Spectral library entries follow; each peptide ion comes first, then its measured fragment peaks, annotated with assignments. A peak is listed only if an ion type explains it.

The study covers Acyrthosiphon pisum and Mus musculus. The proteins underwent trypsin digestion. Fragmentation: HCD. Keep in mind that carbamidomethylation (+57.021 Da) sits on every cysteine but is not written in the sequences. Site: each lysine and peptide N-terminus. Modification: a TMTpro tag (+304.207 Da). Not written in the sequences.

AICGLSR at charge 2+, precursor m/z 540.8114
112.087 / 15 Imm-R-NH3; 158.092 / 23 y1-NH3; 175.119 / 100 y1; 245.124 / 16 y2-NH3;
305.215 / 39 cleaved tag; 348.257 / 10 a1; 376.251 / 37 b1; 432.257 / 13 y4;
489.336 / 23 b2; 531.806 / 9 parent-H2O^2; 575.260 / 14 y5-NH3; 592.287 / 14 y5;
649.367 / 14 b3; 705.370 / 13 y6; 706.388 / 59 b4; 791.477 / 11 a5;
819.472 / 18 b5
Est. probability: 85%
Other possibilities: AICGISR - 15%